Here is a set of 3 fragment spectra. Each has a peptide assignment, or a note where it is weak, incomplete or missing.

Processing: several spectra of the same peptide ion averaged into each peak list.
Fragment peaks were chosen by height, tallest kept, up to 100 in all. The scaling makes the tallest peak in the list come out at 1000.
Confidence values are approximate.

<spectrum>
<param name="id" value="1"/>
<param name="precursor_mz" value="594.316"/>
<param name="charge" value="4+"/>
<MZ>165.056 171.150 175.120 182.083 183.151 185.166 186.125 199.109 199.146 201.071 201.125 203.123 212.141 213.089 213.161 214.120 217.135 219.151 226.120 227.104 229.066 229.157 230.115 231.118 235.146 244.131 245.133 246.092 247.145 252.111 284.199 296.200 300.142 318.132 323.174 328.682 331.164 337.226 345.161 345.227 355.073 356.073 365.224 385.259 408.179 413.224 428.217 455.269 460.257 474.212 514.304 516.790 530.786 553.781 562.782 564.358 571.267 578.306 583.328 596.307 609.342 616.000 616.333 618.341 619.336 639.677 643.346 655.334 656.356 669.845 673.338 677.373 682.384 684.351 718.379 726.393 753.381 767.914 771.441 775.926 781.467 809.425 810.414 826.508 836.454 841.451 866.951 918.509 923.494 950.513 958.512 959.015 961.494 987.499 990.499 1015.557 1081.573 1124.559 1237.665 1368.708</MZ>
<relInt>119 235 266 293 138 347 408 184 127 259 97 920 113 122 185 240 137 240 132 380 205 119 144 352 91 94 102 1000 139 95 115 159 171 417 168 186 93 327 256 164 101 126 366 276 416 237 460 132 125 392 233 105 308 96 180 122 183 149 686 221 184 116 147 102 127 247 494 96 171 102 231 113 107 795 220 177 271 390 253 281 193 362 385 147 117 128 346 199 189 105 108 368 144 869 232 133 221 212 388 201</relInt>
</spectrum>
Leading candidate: MNVIAILNHMGVYFKEEPIR - 99%
Labelled peaks: b2 246.092, y5 643.346, y10 1237.665, y13^2 810.414, y16^2 959.015, y14^2 866.951, y3 385.259, y12^2 753.381, y1 175.120, b3 345.161, y6 771.441, y16^3 639.677, y10^3 413.224, y4 514.304, y8 1081.573, b2-NH3 229.066, y11 1368.708, y7 918.509, y15^2 923.494, y14^3 578.306, y15^3+i 616.333, y17^2 1015.557, y10^2 619.336, y15^3 616.000, VIA internal 284.199, y17^3 677.373

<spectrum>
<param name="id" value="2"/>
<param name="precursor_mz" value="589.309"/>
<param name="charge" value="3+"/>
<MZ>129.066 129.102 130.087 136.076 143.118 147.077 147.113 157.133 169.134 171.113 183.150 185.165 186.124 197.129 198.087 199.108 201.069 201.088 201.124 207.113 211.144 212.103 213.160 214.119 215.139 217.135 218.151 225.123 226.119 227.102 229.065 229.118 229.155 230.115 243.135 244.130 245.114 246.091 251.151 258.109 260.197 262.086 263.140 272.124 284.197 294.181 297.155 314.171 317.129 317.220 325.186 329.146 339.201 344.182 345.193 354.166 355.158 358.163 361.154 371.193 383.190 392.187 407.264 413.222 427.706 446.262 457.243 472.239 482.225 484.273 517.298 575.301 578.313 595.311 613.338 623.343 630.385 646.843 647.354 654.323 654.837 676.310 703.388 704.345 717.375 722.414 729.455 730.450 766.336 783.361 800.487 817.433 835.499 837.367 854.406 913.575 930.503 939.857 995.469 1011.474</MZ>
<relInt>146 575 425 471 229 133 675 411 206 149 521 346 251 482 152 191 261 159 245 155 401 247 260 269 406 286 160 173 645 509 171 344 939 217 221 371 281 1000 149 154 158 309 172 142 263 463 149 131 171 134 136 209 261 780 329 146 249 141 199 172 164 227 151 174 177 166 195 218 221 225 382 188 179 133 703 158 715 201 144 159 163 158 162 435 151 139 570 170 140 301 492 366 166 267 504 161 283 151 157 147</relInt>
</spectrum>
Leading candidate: MNVIAILNHM(+15.99)GVYFK - 65%; alternatively M(+15.99)NVIAILNHMGVYFK - 30%
Labelled peaks for the first candidate: b2 246.091, y5 613.338, y1 147.113, y1-H2O 129.102, imm(Y) 136.076, y2 294.181, y1-NH3 130.087, y3 457.243, b2-NH3 229.065, y11^2 654.837, y8 1011.474

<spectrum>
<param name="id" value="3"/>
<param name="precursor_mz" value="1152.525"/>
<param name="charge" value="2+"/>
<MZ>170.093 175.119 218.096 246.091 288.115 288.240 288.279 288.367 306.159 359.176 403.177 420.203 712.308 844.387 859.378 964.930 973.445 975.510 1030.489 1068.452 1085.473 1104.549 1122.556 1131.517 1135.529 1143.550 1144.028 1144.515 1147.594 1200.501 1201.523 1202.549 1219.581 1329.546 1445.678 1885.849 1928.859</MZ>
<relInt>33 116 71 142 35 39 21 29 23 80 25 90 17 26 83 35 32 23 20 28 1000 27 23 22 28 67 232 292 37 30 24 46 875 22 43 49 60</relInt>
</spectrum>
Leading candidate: NMLPSLYREDPEFYENMR - 99%
Labelled peaks: y8 1085.473, b10 1219.581, b2 246.091, y1 175.119, y3 420.203, y6 859.378, b3 359.176, a2 218.096, y15-NH3 1928.859, b10-NH3 1202.549, b12 1445.678, y15-NH3^2 964.930, y15^2 973.445, y9 1200.501, y8-NH3 1068.452, b9 1104.549, y3-NH3 403.177, y9+i 1201.523, y2 306.159, b8 975.510, y10 1329.546, y5 712.308

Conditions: Derived from Escherichia coli. Fragmented by HCD.